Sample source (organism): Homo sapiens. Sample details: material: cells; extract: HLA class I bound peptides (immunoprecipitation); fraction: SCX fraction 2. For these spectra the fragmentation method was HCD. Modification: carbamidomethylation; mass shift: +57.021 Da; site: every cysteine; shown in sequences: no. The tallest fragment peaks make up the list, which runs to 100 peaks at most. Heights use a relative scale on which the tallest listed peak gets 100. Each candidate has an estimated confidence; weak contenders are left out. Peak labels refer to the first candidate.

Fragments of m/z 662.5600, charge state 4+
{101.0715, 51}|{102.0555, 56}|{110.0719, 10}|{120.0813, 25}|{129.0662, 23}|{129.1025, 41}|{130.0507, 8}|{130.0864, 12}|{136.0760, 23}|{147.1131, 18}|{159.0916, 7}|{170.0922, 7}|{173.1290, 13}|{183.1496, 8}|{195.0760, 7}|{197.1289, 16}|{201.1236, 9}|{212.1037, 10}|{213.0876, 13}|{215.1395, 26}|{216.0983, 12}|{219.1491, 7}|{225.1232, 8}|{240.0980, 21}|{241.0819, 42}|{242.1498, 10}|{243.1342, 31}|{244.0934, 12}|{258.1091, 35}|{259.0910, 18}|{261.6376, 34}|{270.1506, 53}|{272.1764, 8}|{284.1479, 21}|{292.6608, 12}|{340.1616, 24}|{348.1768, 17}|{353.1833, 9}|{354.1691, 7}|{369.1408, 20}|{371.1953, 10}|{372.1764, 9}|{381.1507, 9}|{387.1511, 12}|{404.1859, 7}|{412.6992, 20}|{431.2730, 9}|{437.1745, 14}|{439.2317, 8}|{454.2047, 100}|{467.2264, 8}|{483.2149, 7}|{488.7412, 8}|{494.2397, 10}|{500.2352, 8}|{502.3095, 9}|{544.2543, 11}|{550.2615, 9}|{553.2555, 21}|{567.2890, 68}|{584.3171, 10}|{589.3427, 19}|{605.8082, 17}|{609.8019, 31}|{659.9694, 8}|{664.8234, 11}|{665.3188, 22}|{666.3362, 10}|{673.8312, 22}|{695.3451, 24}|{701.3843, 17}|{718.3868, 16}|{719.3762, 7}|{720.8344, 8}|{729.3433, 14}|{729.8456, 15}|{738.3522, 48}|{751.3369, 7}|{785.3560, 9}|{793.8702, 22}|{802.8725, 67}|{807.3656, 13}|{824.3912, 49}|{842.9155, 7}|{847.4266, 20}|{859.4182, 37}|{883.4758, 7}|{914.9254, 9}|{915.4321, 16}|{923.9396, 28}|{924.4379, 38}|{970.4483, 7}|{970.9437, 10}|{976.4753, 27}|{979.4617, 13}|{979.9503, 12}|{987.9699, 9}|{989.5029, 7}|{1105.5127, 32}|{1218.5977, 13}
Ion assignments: 802.87 y13++, 102.06 immonium E, 101.07 immonium Q, 738.35 y12++, 129.10 y1-H2O, 924.44 y15++ isotope, 859.42 y14++, 1105.51 y9, 609.80 y10++, 923.94 y15++, 976.48 y8, 665.32 y11-NH3++, 673.83 y11++, 793.87 y13-H2O++, 553.26 y9++, 369.14 internal EEQ-H2O, 847.43 y7, 589.34 y5, 147.11 y1, 718.39 y6, 915.43 y15-NH3++, 729.85 y12-NH3++, 729.34 y12-H2O++, 1218.60 y10, 979.46 y16-NH3++, 387.15 internal EEQ, 130.09 y1-NH3, 664.82 y11-H2O++, 544.25 y9-H2O++, 371.20 internal IQE, 372.18 internal ELE, 914.93 y15-H2O++, 431.27 y3, 987.97 y16++, 502.31 y4, 353.18 internal IQE-H2O, 488.74 y8++, 500.24 internal QELE, 354.17 internal ELE-H2O
Match: (ac)-M(ox)QQNIQELEEQLEEEESARQK (very strong)
Mass error: +1.1 ppm; Bond coverage: 15 of 20; Protein's organism: Homo sapiens; Precursor neutral mass: 2646.211 Da; Order not shown by the fragments: M1-I5, R19-Q20